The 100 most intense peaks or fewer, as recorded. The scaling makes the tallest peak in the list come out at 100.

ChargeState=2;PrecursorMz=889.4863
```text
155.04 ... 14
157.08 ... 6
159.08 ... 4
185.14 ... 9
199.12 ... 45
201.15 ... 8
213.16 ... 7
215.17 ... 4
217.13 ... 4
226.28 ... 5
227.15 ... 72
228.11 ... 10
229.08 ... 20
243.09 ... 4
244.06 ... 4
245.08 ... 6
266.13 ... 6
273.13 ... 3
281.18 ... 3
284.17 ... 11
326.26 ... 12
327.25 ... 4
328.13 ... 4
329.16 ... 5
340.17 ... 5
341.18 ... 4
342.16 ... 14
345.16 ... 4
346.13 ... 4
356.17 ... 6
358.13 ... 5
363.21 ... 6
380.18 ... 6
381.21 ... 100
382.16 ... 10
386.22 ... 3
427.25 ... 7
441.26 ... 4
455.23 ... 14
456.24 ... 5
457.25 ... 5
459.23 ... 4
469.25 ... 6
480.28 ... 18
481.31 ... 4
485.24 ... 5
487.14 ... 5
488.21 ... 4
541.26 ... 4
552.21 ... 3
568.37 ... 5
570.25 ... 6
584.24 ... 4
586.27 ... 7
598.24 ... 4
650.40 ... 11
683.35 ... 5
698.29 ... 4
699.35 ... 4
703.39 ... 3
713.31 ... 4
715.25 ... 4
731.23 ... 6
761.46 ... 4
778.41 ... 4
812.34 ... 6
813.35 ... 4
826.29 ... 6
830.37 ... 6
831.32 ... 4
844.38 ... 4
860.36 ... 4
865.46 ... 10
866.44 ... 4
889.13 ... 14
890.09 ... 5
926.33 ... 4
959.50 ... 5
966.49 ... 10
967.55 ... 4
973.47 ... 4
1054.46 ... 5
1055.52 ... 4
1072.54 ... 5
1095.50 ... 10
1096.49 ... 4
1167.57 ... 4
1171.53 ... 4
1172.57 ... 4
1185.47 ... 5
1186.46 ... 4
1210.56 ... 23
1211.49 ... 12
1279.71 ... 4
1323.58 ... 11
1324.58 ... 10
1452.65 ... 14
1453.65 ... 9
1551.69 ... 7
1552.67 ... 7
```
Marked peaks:
| m/z | ion |
|---|---|
| 155.04 | y1+ |
| 284.17 | y2+ |
| 381.21 | y3+ |
| 480.28 | y4+ |
| 650.40 | y6+ |
| 778.41 | y7+ |
| 865.46 | y8+ |
| 966.49 | y9+ |
| 1095.50 | y10+ |
| 1210.56 | y11+ |
| 1323.58 | y12+ |
| 1452.65 | y13+ |
| 1551.69 | y14+ |
| 227.15 | b2+ |
| 326.26 | b3+ |
| 455.23 | b4+ |
| 568.37 | b5+ |
| 683.35 | b6+ |
| 812.34 | b7+ |
| 1185.47 | b11+ |
| 266.13 | y2-H2O+ |
| 363.21 | y3-H2O+ |
| 761.46 | y7-NH3+ |
| 1167.57 | b11-H2O+ |
| 199.12 | a2+ |
| 427.25 | a4+ |
| 382.16 | y3+ 13C |
| 456.24 | b4+ 13C |
| 481.31 | y4+ 13C |
| 813.35 | b7+ 13C |
| 866.44 | y8+ 13C |
| 967.55 | y9+ 13C |
| 1096.49 | y10+ 13C |
| 1186.46 | b11+ 13C |
| 1211.49 | y11+ 13C |
| 1324.58 | y12+ 13C |
| 1453.65 | y13+ 13C |
| 1552.67 | y14+ 13C |
Top hit: ILVELDETSQGLVPEK(+8.01)
Est. probability: 0.99
Other possibilities: n/a
Chemical formula: C72[13C]6H132N16[15N]2O28
Monoisotopic mass: 1776.9600 Da
Explained intensity: 61%
Cleavages seen: 14 of 15
From protein: Disks large-associated protein 5 (DLGAP5, Q15398)
Residues: 59-74
Protein's organism: Homo sapiens
Precursor neutral mass: 1776.958 Da
Stretches of unproven order: none

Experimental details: The sample was taken from Homo sapiens. Data were collected on Orbitrap Fusion. The fragment scans are low resolution (about ±0.5 m/z).